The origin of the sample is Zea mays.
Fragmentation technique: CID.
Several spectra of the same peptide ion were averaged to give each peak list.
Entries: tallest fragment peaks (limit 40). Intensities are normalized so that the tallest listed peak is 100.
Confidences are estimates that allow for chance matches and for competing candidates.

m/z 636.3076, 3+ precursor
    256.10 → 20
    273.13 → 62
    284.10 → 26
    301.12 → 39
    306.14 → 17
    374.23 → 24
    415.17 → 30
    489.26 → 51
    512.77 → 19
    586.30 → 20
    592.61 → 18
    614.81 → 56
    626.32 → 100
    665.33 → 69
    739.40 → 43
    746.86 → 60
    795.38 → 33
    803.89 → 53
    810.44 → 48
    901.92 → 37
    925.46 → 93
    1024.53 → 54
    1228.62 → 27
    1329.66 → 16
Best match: NWNYTGFVDAIHN[Deamidated]GLGK, almost certain, 99%
Mods: deamidation on N13
Molecular formula: C87H123N23O26
Theoretical neutral mass: 1905.9010 Da
Source protein: Pyruvate decarboxylase 3 (PDC3, Q05327)
Protein's organism: Zea mays
Peaks accounted for: 626.32 y6, 925.46 y9, 665.33 y13^2, 273.13 a2, 746.86 y14^2, 614.81 y12^2, 1024.53 y10, 803.89 y15^2, 489.26 y5, 810.44 y8, 739.40 y7, 301.12 b2, 795.38 y15-NH3^2, 415.17 b3, 1228.62 y12, 284.10 b2-NH3, 374.23 y4, 586.30 y11^2, 512.77 y10^2, 306.14 int TGF, 1329.66 y13